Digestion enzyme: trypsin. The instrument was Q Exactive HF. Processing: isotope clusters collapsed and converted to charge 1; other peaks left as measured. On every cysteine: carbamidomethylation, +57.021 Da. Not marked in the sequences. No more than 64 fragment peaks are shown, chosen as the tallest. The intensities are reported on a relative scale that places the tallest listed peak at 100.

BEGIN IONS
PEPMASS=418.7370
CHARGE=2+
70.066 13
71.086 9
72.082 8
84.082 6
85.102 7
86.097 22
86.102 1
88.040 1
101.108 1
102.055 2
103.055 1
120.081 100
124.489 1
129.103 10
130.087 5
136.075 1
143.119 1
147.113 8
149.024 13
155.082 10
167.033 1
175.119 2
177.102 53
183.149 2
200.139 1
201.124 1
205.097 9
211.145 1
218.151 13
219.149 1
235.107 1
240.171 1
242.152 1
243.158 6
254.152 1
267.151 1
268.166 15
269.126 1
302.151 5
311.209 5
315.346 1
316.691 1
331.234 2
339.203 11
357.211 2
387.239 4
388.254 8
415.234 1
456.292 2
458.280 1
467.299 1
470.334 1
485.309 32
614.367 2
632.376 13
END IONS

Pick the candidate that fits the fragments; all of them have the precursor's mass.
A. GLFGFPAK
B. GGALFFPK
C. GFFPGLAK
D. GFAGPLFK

Final answer: C, GFFPGLAK. For the b and y ions, the match counts are 2 for A, 1 for B, 9 for C and 4 for D.

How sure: confident, 99%
Peak labels: y1 (147.113), y2 (218.151), y3 (331.234), y4 (388.254), y5 (485.309), y5^2 (243.158), y6 (632.376), y6^2 (316.691), b2 (205.097), y1-18 (129.103), y1-17 (130.087), y2-18 (200.139), y2-17 (201.124), a2 (177.102), int(PG) (155.082), int(GLA) (242.152), int(PGL) (268.166), int(FPG) (302.151), int(PGLA) (339.203), int(FPGL) (415.234), Imm-P (70.066), Imm-K-17 (84.082), Imm-L/I (86.097), Imm-K (101.108), Imm-F (120.081)